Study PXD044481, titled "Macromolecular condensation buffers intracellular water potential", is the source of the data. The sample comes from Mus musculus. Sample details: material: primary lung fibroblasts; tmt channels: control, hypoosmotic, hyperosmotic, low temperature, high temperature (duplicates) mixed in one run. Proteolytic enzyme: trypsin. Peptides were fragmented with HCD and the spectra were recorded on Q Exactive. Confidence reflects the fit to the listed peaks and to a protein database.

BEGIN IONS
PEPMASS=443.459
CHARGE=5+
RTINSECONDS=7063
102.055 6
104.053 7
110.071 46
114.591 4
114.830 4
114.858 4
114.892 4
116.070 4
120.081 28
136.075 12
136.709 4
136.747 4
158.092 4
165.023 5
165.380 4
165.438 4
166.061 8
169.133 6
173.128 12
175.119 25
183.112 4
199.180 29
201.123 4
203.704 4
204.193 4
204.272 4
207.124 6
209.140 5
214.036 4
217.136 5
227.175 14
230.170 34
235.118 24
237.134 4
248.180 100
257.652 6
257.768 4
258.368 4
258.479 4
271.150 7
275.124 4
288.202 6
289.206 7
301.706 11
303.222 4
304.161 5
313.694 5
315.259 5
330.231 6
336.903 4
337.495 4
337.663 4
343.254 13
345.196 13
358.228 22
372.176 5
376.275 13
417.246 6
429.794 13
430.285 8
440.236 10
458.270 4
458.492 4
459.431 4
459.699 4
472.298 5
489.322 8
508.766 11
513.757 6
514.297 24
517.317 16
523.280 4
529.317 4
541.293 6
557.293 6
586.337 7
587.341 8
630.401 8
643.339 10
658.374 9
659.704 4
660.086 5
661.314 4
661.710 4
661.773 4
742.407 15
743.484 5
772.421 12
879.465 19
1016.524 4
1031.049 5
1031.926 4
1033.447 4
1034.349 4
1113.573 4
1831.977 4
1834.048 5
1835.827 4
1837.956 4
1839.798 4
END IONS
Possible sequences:
- (tmt)-LSSLIILMPHHVEPLER (confident)
PTMs: a TMT 6/10/11-plex tag on the N-terminus
Chemical formula: C98[13C]4H170N25[15N]O26S
Calculated mass: 2212.2605 Da
Share of listed intensity explained: 35%
Backbone bonds with an ion: 14 of 16
Protein match: Serpin H1 (Serpinh1, P19324)
Residues: 263-279
Protein's organism: Mus musculus
Neutral mass: 2212.259 Da
Residues the ladder does not order: I6-M8
Peak annotations: 102.055 imm E, 104.053 imm M, 110.071 imm H, 158.092 y1-NH3, 175.119 y1, 230.170 cleaved tag, 257.652 y4++, 304.161 y2, 315.259 a1, 343.254 b1, 372.176 int(PHH), 417.246 y3, 430.285 b2, 440.236 y7++, 489.322 a3, 508.766 y8++, 514.297 y4, 517.317 b3, 557.293 y9++, 630.401 b4, 643.339 y5, 742.407 y6, 743.484 b5, 879.465 y7, 1016.524 y8, 1113.573 y9